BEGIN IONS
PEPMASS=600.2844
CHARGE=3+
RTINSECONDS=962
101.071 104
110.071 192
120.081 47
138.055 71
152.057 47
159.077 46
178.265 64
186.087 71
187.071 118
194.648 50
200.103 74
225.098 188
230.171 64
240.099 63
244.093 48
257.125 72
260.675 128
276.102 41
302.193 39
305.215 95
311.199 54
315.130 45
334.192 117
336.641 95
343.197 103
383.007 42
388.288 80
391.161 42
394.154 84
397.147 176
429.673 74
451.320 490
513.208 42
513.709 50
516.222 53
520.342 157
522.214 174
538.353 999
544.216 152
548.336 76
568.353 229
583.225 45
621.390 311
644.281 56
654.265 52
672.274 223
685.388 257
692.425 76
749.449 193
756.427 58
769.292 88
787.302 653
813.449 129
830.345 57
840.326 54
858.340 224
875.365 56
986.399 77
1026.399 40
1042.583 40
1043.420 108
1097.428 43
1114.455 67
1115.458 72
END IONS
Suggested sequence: HSGDFGADAQGAM[Oxidation]SK[TMTpro] (prob. 99%)
Error: +2.1 ppm
Bond coverage: 11 of 14
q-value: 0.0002
Source protein: Myoglobin (Mb, P04247)
Position in protein: 120-134
Measured neutral mass: 1797.831 Da
Interpreted peaks: 451.320 y1; 538.353 y2; 685.388 y3; 343.197 y3 2+; 756.427 y4; 813.449 y5; 225.098 b2; 397.147 b4; 544.216 b5; 672.274 b7; 336.641 b7 2+; 787.302 b8; 394.154 b8 2+; 858.340 b9; 429.673 b9 2+; 986.399 b10; 1043.420 b11; 522.214 b11 2+; 1114.455 b12; 520.342 y2-H2O; 260.675 y2-H2O 2+; 621.390 y3-CH4SO; 311.199 y3-CH4SO 2+; 334.192 y3-H2O 2+; 692.425 y4-CH4SO; 749.449 y5-CH4SO; 583.225 b6-H2O; 654.265 b7-H2O; 769.292 b8-H2O; 840.326 b9-H2O; 1026.399 b11-NH3; 513.208 b11-H2O 2+; 1097.428 b12-NH3; 516.222 a5; 644.281 a7; 830.345 a9; 159.077 internal AD-CO; 186.087 internal QG; 187.071 internal AD; 200.103 internal AQ; 244.093 internal GAD; 257.125 internal AQG; 276.102 internal GAM[Oxidation]; 315.130 internal DAQ; 391.161 internal DFGA; 101.071 immonium Q; 110.071 immonium H; 120.081 immonium F; 305.215 tag ion; 513.709 b11-H2O 2+ M+1; 1115.458 b12 M+1

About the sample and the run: Sample source (organism): Mus musculus. Experimental condition: material: heart. The proteins underwent trypsin digestion. Tandem mass spectra were obtained on Orbitrap Fusion Lumos by means of HCD fragmentation.